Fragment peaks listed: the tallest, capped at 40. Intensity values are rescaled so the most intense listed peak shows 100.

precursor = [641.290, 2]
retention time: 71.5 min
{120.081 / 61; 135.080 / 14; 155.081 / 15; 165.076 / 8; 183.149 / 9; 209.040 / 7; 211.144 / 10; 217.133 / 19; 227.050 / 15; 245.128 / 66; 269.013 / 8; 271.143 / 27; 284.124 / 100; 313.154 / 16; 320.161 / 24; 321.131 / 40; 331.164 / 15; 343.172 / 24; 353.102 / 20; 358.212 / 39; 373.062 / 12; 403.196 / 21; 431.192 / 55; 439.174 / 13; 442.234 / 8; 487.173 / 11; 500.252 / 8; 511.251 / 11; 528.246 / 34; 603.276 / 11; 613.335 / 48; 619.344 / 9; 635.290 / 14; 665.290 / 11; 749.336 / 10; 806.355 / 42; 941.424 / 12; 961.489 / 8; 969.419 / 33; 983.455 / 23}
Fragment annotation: {"y2": 313.154, "b3": 439.174, "b5": 635.290, "b6": 749.336, "b7": 806.355, "b8": 969.419, "a8": 941.424, "imm. F": 120.081}
Possible identities:
#1 HWDPVNGYFF - 99%
Mods: none | Formula: C64H76N14O15 | Protein match: WD repeat- and FYVE domain-containing protein 4 (WDFY4, Q6ZS81) | Position in protein: 693-702 | Observed mass: 1280.565 Da | Residues whose order the peaks leave open: H1-D3, P4-V5

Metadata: The sample under study is from Homo sapiens. No protease was used to prepare these peptides. For these measurements the instrument was Q Exactive.